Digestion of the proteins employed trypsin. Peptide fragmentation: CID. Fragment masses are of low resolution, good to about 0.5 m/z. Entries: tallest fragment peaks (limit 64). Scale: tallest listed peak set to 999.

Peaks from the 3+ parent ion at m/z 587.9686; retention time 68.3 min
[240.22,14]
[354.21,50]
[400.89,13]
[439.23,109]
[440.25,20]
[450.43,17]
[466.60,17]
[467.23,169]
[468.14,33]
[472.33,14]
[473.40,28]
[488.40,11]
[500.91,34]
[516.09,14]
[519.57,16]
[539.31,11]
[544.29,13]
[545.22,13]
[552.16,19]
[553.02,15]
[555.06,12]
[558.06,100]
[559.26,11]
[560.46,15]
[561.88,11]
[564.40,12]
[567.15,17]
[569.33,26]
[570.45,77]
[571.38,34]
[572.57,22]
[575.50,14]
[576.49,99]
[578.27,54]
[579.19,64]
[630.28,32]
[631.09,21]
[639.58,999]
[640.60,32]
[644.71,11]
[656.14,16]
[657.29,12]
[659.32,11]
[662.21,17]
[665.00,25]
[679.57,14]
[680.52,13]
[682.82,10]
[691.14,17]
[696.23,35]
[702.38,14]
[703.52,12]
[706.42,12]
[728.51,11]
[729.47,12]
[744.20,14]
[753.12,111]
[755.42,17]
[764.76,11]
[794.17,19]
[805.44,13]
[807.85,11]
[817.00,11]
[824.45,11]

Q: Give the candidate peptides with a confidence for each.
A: EQNIYNTVFHEVIR
Reliability: almost certain

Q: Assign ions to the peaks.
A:
mz,ion
354.21,b3-H2O
467.23,b4-H2O
500.91,y8++
558.06,y9++
639.58,y10++
696.23,y11++
753.12,y12++

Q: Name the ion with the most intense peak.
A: You are looking at y10++ at m/z 639.58, which corresponds to the last 10 residues (YNTVFHEVIR), charge 2+.